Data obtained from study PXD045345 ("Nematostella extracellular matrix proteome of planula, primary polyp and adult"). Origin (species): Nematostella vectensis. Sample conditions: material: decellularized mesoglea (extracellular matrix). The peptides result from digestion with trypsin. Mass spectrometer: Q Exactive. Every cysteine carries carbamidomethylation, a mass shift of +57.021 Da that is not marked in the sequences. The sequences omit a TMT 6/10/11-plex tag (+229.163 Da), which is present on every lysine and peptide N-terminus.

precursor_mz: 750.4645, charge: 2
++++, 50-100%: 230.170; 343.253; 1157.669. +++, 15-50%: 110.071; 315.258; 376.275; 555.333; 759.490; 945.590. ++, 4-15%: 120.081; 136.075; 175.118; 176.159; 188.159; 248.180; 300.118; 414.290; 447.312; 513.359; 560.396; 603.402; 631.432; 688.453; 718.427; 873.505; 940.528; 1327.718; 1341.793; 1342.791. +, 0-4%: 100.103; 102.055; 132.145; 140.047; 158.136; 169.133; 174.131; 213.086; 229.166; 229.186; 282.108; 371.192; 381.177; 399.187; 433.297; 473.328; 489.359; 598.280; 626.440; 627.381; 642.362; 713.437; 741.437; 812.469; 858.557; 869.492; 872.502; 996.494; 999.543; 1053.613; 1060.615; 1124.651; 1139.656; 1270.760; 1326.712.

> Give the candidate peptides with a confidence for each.
IPDSVAGALAK
Confidence in the match: near certain, 99%

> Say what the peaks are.
tag ion at 230.170; b1 at 343.253; y10 at 1157.669; a1 at 315.258; y1 at 376.275; y8 at 945.590; b3 at 555.333; y6 at 759.490; y5 at 688.453; y2 at 447.312; y3 at 560.396; b8 at 940.528; internal PDS at 300.118; y4 at 631.432; b4 at 642.362; b9 at 1053.613; internal PD at 213.086; b6 at 812.469; y7 at 858.557; b5 at 741.437; y9 at 1060.615; internal PDS-H2O at 282.108; b10 at 1124.651; y10-H2O at 1139.656; b7 at 869.492; internal PDSV at 399.187; a5 at 713.437

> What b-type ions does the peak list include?
b1, b3, b4, b5, b6, b7, b8, b9 and b10.

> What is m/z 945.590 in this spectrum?
At m/z 945.590: y8, corresponding to the last 8 residues (SVAGALAK), charge 1+.

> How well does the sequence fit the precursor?
That is an error of +1.3 ppm, since the calculated m/z is 750.4635.

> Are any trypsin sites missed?
Missed cleavages: none.